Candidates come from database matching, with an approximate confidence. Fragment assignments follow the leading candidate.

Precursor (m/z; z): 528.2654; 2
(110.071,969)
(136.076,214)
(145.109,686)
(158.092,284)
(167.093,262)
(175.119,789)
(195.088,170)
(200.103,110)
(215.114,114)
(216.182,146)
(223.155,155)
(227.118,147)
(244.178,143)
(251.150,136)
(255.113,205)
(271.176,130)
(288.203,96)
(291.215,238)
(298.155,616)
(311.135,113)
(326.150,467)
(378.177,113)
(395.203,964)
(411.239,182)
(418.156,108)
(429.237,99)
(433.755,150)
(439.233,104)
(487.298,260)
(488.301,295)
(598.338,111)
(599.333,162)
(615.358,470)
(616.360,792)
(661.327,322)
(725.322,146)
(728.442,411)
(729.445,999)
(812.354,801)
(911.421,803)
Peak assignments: immonium Y 136.076; tag ion 145.109; y1-NH3 158.092; y1 175.119; y2-NH3 215.114; a1 216.182; b1 244.178; y5-NH3++ 311.135; y3-NH3 378.177; y3 395.203; int SSQD 418.156; b5 661.327; y6 725.322; y7 812.354
Peptide matches:
- [iTRAQ4plex]-VSSQDYGR, probability 0.99
PTMs: an iTRAQ 4-plex tag on the N-terminus | Precursor mass error: -0.3 ppm | Share of listed intensity explained: 37% | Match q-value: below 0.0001 | Source protein: Spectrin alpha chain, erythrocytic 1 (Spta1, P08032) | Position in protein: 1734-1741 | Neutral mass: 1054.516 Da | Residues whose order the peaks leave open: S3-D5, Y6-G7

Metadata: The analysed material came from Mus musculus. Sample conditions: material: sperm; itraq mix: Cmtm4 knockout and wild type. Proteolysis was carried out with trypsin. Instrument: Q Exactive.